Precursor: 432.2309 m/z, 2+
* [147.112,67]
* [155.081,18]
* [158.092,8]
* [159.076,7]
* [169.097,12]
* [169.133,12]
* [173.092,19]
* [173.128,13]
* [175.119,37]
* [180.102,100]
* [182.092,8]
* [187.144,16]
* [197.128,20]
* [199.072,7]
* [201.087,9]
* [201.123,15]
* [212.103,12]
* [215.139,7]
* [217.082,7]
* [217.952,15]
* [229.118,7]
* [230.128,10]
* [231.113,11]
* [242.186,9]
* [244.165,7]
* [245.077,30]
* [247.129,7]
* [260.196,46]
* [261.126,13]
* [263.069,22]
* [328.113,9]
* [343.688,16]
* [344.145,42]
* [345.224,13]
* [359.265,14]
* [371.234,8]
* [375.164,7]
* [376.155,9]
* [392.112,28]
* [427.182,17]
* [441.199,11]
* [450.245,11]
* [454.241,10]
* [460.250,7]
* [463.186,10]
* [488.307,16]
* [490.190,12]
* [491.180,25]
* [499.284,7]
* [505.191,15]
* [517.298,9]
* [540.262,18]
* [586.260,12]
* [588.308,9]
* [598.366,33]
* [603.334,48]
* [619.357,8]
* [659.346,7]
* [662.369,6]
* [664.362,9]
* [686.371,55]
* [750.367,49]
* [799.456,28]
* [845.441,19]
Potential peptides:
  LM(+15.99)DEVIK	99%
Modified residues: oxidation on M2; Monoisotopic mass: 862.4470 Da; Explained intensity: 42%; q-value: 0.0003; From protein: Exosome complex component RRP43 (EXOSC8, Q96B26); Taxon: Homo sapiens; Residues whose order the peaks leave open: none
Assignments:
y1: 147.11
b2-CH4SO: 197.13
y2-H2O: 242.19
y2: 260.20
b2: 261.13
int DEV: 344.15
y3: 359.27
b3: 376.16
int M(+15.99)DE: 392.11
b4-CH4SO: 441.20
y4: 488.31
int M(+15.99)DEV: 491.18
b4: 505.19
b5-CH4SO: 540.26
y5: 603.33
y6-CH4SO: 686.37
y6: 750.37

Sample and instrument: Source species: Homo sapiens. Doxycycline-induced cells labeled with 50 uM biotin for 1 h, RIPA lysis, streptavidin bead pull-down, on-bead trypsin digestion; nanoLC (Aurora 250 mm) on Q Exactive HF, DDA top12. Experimental condition: material: cells; extract: streptavidin pull-down of biotinylated proteins. The digesting enzyme was trypsin. MS instrument: Q Exactive HF. Charge deconvolution was applied to those fragments whose charge was readable.